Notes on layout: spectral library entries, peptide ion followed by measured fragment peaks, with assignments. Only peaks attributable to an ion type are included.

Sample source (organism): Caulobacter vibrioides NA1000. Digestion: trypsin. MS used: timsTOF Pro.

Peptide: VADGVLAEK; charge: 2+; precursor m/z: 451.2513
347.190;18 "y3"
460.277;28 "y4"
616.366;15 "y6"
731.393;47 "y7"
802.433;100 "y8"
Est. probability: 0.99

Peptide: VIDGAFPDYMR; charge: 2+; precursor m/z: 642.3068
213.159;2 "b2"
244.093;7 "internal DGA"
286.139;4 "internal IDG"
328.186;5 "b3"
357.176;7 "internal IDGA"
376.152;3 "internal PDY"
385.209;3 "b4"
391.161;6 "internal DGAF"
428.252;5 "a5"
452.195;2 "y3-NH3"
456.245;8 "b5"
469.221;17 "y3"
507.193;2 "internal PDYM"
567.223;1 "y4-NH3"
584.249;4 "y4"
664.273;4 "y5-NH3"
681.302;100 "y5"
828.370;45 "y6"
899.408;12 "y7"
956.429;39 "y8"
1053.444;3 "y9-H2O"
1071.457;96 "y9"
1184.544;3 "y10"
Est. probability: 0.99

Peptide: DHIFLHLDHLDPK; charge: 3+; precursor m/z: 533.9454
225.097;8 "a2"
235.082;8 "b2-H2O"
244.165;51 "y2"
251.149;7 "internal HI"
253.092;51 "b2"
338.179;3 "a3"
348.168;5 "b3-H2O"
366.175;79 "b3"
398.216;16 "internal HIF"
479.262;4 "internal LHLD"
481.203;31 "internal DHLD"
485.251;3 "a4"
511.302;11 "internal HIFL"
513.244;27 "b4"
528.278;3 "parent-NH3+++"
544.293;3 "y9++"
598.329;12 "a5"
608.327;6 "b5-H2O"
626.329;23 "b5"
669.829;10 "b11-H2O++"
724.359;10 "y6"
735.388;9 "a6"
745.371;6 "b6-H2O"
763.382;33 "b6"
837.450;5 "y7"
848.472;7 "a7"
876.464;12 "b7"
973.492;7 "b8-H2O"
991.499;38 "b8"
1100.564;18 "a9"
1128.554;18 "b9"
1234.649;6 "y10"
1241.639;35 "b10"
1338.646;25 "b11-H2O"
1356.668;100 "b11"
Est. probability: 0.99